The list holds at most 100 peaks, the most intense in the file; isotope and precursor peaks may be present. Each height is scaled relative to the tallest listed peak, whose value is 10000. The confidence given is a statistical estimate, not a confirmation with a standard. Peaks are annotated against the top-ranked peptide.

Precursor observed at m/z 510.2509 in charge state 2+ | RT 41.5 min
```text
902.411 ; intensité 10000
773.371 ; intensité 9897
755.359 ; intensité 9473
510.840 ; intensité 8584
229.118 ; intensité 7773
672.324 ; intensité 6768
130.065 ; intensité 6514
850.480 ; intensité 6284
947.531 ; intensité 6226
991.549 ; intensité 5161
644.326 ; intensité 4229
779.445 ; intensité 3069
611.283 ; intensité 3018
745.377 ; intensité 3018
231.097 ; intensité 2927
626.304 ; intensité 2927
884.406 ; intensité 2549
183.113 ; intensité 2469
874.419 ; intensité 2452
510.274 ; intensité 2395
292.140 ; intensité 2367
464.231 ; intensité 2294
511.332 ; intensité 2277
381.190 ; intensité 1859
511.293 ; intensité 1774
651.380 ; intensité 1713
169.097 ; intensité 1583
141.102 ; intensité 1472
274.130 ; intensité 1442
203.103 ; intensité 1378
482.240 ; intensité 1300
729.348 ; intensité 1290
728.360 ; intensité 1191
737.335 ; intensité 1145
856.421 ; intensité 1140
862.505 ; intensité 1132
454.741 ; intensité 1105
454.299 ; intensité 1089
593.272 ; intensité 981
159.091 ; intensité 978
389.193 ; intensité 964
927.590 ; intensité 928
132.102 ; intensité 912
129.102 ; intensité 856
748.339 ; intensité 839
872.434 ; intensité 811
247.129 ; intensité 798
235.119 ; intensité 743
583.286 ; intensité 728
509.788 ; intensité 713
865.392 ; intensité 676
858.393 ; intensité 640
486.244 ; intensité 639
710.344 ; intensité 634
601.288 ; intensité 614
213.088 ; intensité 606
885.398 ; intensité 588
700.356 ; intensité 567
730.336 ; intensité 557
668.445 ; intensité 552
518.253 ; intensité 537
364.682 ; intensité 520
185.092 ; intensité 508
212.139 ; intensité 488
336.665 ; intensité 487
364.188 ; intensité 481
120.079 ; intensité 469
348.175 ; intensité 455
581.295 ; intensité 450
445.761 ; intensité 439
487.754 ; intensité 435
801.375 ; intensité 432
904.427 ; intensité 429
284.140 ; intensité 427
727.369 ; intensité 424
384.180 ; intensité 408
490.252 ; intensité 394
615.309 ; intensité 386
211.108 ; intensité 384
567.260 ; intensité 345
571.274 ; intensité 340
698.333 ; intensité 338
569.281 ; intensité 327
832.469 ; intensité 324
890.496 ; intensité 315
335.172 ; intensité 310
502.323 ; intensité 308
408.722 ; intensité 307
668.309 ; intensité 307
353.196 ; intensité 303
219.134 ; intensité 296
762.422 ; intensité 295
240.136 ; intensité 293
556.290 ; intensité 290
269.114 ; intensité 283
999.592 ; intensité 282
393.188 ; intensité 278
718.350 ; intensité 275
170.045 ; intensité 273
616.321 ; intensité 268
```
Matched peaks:
| m/z | ion |
|---|---|
| 247.129 | y2+ |
| 348.175 | y3+ |
| 728.360 | y6+ |
| 292.140 | b3+ |
| 389.193 | b4+ |
| 486.244 | b5+ |
| 672.324 | b6+ |
| 336.665 | b6++ |
| 773.371 | b7+ |
| 902.411 | b8+ |
| 229.118 | y2-H2O+ |
| 710.344 | y6-H2O+ |
| 274.130 | b3-H2O+ |
| 755.359 | b7-H2O+ |
| 884.406 | b8-H2O+ |
| 644.326 | a6+ |
| 745.377 | a7+ |
| 874.419 | a8+ |
| 381.190 | PPW internal |
| 482.240 | PPWT internal |
| 518.253 | HPPW internal |
| 611.283 | PPWTE internal |
| 159.091 | imm W |
Putative IDs:
  GPHPPWTEV (99%)
Formula: C48H66N12O13
Calculated mass: 1018.4872 Da
Mass error: +0.0 ppm
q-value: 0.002
Protein match: Protein FAM193B (FAM193B, Q96PV7)
Protein's organism: Homo sapiens
Residues whose order the peaks leave open: G1-H3

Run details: Material from Homo sapiens was analysed. Conditions of this sample: strain: C1R.B*07:02; material: B-lymphoblastoid cells; genotype: transfected with HLA-B*07:02; treatment: uninfected; extract: HLA class I peptides immunopurified with W6/32 antibody; fraction: pool 8. These peptides were analyzed without prior protease digestion. Data were collected on Q Exactive.